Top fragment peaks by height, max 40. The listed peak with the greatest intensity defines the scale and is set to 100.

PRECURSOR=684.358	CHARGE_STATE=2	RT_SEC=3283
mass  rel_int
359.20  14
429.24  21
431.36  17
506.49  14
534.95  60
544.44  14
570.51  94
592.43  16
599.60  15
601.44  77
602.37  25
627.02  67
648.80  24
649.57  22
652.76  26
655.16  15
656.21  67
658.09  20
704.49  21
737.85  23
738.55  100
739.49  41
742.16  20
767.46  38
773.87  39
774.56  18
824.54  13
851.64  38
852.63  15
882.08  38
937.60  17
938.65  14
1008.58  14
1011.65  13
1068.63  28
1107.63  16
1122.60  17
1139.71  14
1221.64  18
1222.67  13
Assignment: DLAGC[Carbamidomethyl]IHGLANVK
Confidence: near certain, 99%
Runners-up: none in contention
Theoretical neutral mass: 1366.7027 Da
Explained intensity: 64%
Backbone bonds with an ion: 12 of 12
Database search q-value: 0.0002
Observed mass: 1366.701 Da
Order taken from the database: none
Peaks accounted for: y(7) = 738.55, y(11)(2+) = 570.51, y(6) = 601.44, y(12)(2+) = 627.02, y(10)(2+) = 534.95, y(7) iso1 = 739.49, y(8) = 851.64, b(7) = 767.46, y(10) = 1068.63, y(6) iso1 = 602.37, b(12) = 1221.64, b(11) = 1122.60, y(4) = 431.36, b(9) = 937.60, y(8) iso1 = 852.63, b(10) = 1008.58, y(5) = 544.44, y(9)(2+) = 506.49, y(11) = 1139.71, b(12) iso1 = 1222.67, y(9) = 1011.65, b(8) = 824.54

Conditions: The specimen is from Gallus gallus. Conditions of this sample: material: spermatozoa. The digest was prepared with trypsin. Spectra from LTQ Orbitrap Velos. MS2 resolution: low (0.5 m/z tolerance).